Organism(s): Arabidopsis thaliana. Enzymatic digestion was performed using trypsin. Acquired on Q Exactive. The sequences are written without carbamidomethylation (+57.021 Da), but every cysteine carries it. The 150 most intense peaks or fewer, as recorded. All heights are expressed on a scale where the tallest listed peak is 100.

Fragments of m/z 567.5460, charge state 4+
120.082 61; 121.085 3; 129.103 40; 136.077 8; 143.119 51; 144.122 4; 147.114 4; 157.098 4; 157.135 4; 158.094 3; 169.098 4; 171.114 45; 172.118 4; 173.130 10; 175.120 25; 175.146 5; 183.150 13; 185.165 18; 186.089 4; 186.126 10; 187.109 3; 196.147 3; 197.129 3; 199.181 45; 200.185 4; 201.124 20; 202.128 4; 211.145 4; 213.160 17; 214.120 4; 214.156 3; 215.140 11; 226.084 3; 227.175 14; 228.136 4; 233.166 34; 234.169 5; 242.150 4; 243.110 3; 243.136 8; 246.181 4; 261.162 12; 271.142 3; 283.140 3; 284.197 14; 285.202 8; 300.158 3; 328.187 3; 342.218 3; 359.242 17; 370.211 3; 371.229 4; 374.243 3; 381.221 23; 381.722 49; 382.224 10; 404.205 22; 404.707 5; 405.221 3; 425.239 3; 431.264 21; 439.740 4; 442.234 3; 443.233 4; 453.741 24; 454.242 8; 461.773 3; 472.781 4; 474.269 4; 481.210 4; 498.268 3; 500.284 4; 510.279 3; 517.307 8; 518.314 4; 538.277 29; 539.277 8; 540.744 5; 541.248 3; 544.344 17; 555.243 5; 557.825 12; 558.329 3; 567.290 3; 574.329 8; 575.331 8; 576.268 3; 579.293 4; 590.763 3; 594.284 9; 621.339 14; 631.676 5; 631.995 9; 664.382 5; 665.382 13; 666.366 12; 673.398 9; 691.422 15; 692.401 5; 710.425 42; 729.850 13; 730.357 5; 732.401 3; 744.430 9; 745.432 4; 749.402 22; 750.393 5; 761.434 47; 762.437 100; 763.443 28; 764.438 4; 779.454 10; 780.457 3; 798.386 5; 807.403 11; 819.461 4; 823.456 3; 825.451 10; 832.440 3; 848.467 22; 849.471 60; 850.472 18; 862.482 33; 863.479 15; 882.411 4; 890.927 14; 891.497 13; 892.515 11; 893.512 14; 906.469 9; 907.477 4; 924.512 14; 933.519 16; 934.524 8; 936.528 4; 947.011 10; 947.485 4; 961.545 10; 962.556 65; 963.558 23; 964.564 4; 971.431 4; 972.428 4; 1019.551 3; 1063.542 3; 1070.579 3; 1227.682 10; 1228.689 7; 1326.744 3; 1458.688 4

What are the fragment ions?
y1 +R at 175.120; y3 +AL at 359.242; y4 +D at 474.269; y5 +F at 621.339; y6 +Q at 749.402; y7 +L at 862.482; y8 +A at 933.519; y9 +H at 1070.579; y13 at 1458.688; y13++ at 729.850; y14++ +H at 798.386; y16++ +AN at 890.927; y16+++ at 594.284; y19++++ +LFI at 539.277; b2 +LL at 227.175; b3 +F at 374.243; y1-NH3 at 158.094; y3-NH3 at 342.218; y16-NH3++ at 882.411; a2 at 199.181; int(DAL) at 300.158; F immonium at 120.082; F immonium iso1 at 121.085; a2 iso1 at 200.185; y13++ iso1 at 730.357; y7 iso1 at 863.479; y8 iso1 at 934.524

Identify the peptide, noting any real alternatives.
LLFIANHCGGNHALQFDALR
P(correct): 0.99